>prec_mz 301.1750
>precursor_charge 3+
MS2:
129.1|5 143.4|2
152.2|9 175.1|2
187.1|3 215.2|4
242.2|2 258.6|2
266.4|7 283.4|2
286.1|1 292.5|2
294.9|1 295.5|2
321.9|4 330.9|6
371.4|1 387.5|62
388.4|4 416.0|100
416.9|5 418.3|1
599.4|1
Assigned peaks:
152.2 → y_2^2
266.4 → y_4^2
330.9 → y_5^2
387.5 → y_6^2
258.6 → y_6^3
416.0 → y_7^2
129.1 → b_2
242.2 → b_3
599.4 → b_6
321.9 → y_5-H2O^2
Proposed sequence: AGIEIDRK (prob. 99%)
Formula: C38H68N12O13
Theoretical neutral mass: 900.5029 Da
Error: +0.3 ppm
Share of listed intensity explained: 87%
Cleavages seen: 5 of 7
Measured neutral mass: 900.503 Da

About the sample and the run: Proteins were subjected to digestion with trypsin. Fragment tolerance: 0.5 m/z.